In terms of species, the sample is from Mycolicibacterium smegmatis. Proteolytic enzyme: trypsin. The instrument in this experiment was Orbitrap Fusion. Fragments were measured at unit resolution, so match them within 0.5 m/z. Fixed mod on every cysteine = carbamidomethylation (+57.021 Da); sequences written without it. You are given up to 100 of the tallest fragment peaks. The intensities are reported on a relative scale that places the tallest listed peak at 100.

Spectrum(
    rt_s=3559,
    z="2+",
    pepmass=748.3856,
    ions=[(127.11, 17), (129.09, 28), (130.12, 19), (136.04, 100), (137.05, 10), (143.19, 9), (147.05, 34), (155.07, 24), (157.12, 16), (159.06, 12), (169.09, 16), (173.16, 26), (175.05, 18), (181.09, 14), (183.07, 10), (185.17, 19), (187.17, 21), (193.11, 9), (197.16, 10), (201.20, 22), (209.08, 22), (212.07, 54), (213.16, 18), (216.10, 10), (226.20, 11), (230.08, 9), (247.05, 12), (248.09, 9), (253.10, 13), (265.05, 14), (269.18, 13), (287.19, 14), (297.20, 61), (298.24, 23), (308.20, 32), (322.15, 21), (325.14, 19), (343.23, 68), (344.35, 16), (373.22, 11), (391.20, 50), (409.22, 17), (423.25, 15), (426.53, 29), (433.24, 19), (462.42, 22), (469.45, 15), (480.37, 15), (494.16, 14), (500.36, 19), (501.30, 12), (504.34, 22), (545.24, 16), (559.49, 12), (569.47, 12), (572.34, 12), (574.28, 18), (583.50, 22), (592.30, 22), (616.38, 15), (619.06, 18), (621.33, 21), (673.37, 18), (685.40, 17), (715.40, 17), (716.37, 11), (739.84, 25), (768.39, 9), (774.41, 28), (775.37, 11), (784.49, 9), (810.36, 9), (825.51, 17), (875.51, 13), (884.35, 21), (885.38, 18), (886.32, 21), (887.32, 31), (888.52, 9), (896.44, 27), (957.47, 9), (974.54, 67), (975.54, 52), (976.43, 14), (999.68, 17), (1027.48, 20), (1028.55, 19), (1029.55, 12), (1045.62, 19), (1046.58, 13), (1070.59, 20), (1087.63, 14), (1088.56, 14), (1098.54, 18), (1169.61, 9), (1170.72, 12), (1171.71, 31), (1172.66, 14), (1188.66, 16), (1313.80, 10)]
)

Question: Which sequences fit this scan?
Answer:
- SGYTLSLTNTDPVK: 0.99

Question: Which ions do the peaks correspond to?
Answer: y1 147.05, y3 343.23, y6 673.37, y7 774.41, y8 887.32, y9 974.54, y10 1087.63, y11 1188.66, b3 308.20, b4 409.22, y1-H2O 129.09, y9-NH3 957.47, y10-NH3 1070.59, b2-H2O 127.11, b4-H2O 391.20, b5-H2O 504.34, imm. Y 136.04, y7 13C 775.37, y9 13C 975.54

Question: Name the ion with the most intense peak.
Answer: mz=136.04; ion=imm. Y; description=the immonium ion of tyrosine

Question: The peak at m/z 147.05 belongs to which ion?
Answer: m/z: 147.05 | Ion: y1 | Description: the last residue (K), charge 1+

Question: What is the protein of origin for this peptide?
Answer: L-lysine-epsilon aminotransferase (lat, I7FH82), residues 177 to 190.

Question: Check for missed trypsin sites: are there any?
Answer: Zero missed sites.